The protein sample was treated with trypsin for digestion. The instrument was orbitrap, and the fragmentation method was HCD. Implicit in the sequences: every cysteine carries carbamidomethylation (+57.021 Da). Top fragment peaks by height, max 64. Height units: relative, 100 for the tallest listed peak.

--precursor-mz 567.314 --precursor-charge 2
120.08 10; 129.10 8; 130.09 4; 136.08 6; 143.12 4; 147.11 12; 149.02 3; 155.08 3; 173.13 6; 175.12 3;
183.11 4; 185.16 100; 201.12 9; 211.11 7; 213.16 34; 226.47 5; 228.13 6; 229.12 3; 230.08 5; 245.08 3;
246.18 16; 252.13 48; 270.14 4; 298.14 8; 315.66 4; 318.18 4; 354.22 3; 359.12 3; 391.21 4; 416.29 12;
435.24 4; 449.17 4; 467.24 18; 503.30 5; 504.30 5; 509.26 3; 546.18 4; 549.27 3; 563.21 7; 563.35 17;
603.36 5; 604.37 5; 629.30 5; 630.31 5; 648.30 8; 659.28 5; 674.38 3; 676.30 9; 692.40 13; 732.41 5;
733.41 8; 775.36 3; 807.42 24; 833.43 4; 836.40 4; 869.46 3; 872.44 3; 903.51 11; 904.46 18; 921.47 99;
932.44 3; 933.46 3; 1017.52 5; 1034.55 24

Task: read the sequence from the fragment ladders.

Precursor neutral mass is 1132.613 Da (m/z 567.314, charge state 2+).

y series, read from the C-terminus, beginning at water plus a proton (19.018):
y1 147.11: +128.09 = K
y2 246.18: +99.07 = V
y4 416.29: +170.11 = a gap consistent with A + V, or G + L/I
y5 563.35: +147.06 = F
y6 692.40: +129.05 = E
y7 807.42: +115.02 = D
y8 921.47: +114.05 = N
y9 1034.55: +113.08 = L/I
The whole peptide (MH+) lies 99.07 above the last y ion, matching V

b series, reading in from the N-terminus, initial value a proton (1.007):
b2 213.16: +212.15 = a gap consistent with L/I + V
b? 775.36: +562.20 = a gap of unknown composition
The last b ion falls 340.25 short of MH+ minus water, which corresponds to a gap of unknown composition

From b 775.36, y 416.29 and the neutral mass: 57.02 = G
From b 775.36, y 246.18 and the neutral mass: 113.09 = L/I

Assigned peptide VLNDEFGIVK, theoretical mass 1132.613 Da. The steps do not tell L from I, so the letters chosen there are not shown by the ladders.

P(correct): 0.99
What each peak is: 185.16 (a2); 921.47 (y8); 213.16 (b2); 807.42 (y7); 1034.55 (y9); 563.35 (y5); 246.18 (y2); 692.40 (y6); 416.29 (y4); 147.11 (y1); 120.08 (imm. F); 129.10 (y1-H2O); 228.13 (LN internal); 230.08 (ND internal); 1017.52 (y9-NH3); 130.09 (y1-NH3); 449.17 (DEFG internal); 318.18 (FGI internal); 359.12 (NDE internal); 775.36 (b7); 245.08 (DE internal); 674.38 (y6-H2O)